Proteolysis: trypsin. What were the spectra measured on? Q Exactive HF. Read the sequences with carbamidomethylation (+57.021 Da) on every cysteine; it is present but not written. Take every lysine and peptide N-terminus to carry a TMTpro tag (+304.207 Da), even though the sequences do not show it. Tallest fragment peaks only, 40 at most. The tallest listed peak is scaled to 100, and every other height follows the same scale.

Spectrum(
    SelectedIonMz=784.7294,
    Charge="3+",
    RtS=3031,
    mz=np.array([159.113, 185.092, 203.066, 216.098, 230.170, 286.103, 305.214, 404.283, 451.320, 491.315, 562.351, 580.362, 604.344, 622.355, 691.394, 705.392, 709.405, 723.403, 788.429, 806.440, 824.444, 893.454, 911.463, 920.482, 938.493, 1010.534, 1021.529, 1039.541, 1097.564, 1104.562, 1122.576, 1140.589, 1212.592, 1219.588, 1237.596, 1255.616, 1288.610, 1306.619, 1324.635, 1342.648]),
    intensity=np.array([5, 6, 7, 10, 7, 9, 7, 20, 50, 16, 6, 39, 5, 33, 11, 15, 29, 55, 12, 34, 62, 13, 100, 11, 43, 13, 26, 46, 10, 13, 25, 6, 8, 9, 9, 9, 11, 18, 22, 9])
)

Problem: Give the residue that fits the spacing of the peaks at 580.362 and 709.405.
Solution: The spacing of 129.043 matches glutamate (E), whose residue mass is 129.043.

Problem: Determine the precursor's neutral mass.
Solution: That works out to 2351.166 Da: (m/z − 1.00728) × 3.

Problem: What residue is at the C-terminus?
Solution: That is lysine (K).

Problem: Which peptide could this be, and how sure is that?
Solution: VSMTTNTTDSVSDEEK
Confidence: 0.99
Competing matches: none close

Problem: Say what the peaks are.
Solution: 911.463: y5, 824.444: b5, 723.403: b4, 451.320: y1, 1039.541: b7, 938.493: b6, 580.362: y2, 806.440: b5-H2O, 622.355: b3, 709.405: y3, 1021.529: b7-H2O, 1122.576: b8-H2O, 1324.635: b10-H2O, 404.283: b1, 491.315: b2, 705.392: b4-H2O, 893.454: y5-H2O, 1010.534: y6, 691.394: y3-H2O, 920.482: b6-H2O, 1097.564: y7, 216.098: TN internal, 1255.616: b9, 1237.596: b9-H2O, 1342.648: b10, 1212.592: y8, 203.066: DS internal, 305.214: tag ion, 562.351: y2-H2O, 1140.589: b8, 604.344: b3-H2O

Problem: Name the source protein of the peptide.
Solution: Dual E2 ubiquitin-conjugating enzyme/E3 ubiquitin-protein ligase BIRC6 (Birc6, A0A0G2JZ53), residues 3034 to 3049.

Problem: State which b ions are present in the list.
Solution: b1, b2, b3, b4, b5, b6, b7, b8, b9 and b10.